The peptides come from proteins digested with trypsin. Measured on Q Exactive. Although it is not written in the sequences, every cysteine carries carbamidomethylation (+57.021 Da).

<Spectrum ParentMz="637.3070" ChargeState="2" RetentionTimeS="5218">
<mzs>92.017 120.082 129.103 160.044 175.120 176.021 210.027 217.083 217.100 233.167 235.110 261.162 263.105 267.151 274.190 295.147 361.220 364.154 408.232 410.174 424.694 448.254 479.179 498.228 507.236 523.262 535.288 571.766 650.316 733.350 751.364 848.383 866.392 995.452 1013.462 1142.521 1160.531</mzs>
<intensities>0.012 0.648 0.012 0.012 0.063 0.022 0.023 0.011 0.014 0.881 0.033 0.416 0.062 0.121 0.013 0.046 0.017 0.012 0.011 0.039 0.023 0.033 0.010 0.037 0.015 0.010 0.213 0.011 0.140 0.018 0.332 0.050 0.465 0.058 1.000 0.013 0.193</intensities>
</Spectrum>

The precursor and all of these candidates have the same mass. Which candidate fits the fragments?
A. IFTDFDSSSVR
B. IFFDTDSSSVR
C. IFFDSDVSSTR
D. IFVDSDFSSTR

Answer B: IFFDTDSSSVR. Series b and y, matched ions: 10 for A, 14 for B, 9 for C and 5 for D.

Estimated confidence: confident
Labelled peaks:
- 120.082: imm F
- 175.120: y1
- 217.083: int. DT
- 233.167: a2
- 235.110: int. FD-CO
- 261.162: b2
- 263.105: int. FD
- 267.151: int. FF-CO
- 274.190: y2
- 295.147: int. FF
- 361.220: y3
- 364.154: int. FDT
- 408.232: b3
- 410.174: int. FFD
- 424.694: y8-H2O^2
- 448.254: y4
- 479.179: int. FDTD
- 498.228: y9-H2O^2
- 507.236: y9^2
- 523.262: b4
- 535.288: y5
- 571.766: y10-H2O^2
- 650.316: y6
- 733.350: y7-H2O
- 751.364: y7
- 848.383: y8-H2O
- 866.392: y8
- 995.452: y9-H2O
- 1013.462: y9
- 1142.521: y10-H2O
- 1160.531: y10